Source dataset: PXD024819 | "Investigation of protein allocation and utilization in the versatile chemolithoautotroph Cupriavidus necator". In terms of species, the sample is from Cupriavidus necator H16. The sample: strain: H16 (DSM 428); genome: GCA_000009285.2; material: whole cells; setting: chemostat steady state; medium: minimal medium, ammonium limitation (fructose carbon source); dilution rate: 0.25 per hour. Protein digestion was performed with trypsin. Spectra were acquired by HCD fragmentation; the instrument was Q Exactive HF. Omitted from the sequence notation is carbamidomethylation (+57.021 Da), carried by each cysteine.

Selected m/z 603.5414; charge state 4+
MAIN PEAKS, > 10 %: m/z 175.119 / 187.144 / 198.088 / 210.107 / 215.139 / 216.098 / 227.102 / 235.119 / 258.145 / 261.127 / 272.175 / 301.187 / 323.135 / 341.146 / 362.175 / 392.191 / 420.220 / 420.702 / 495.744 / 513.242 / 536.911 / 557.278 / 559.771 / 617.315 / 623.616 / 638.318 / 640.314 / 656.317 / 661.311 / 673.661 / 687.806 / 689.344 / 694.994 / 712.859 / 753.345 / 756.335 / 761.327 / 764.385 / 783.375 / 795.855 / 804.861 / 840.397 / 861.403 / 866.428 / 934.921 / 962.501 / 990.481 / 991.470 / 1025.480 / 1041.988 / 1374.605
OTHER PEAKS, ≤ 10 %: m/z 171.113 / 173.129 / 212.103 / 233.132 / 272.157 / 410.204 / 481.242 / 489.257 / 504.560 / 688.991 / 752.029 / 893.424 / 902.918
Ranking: {"ASGLTLM[Oxidation]LPHGYEGQGPEHSSAR": 0.99}
Mods: oxidation on M7 | Formula: C102H159N31O35S | Theoretical neutral mass: 2410.1336 Da | Error: +1.2 ppm | Explained intensity: 60% | Backbone bonds with an ion: 14 of 22 | Protein's organism: Cupriavidus necator | Neutral mass: 2410.136 Da | Order not fixed by the main ion series: A1-G3, G11-E13, G14-Q15, P17-E18, S20-A22
Annotated peaks:
171.113	int. GL
175.119	y1
187.144	int. LT-CO
198.088	b3-H2O
215.139	int. LT
216.098	b3
227.102	int. PE
233.132	int. LM[Oxidation]-CO
235.119	int. PH
258.145	int. SGL
261.127	int. LM[Oxidation]
362.175	int. TLM[Oxidation]
392.191	y7++
420.220	y4
420.702	y8++
504.560	y14+++
513.242	y10++
536.911	y15+++
557.278	y5
623.616	y17+++
661.311	y18+++
687.806	y13++
694.994	y19+++
756.335	y14++
783.375	y7
795.855	y15-H2O++
804.861	y15++
840.397	y8
861.403	y16++
902.918	y17-CH4SO++
934.921	y17++
991.470	y18++
1025.480	y10
1041.988	y19++
1374.605	y13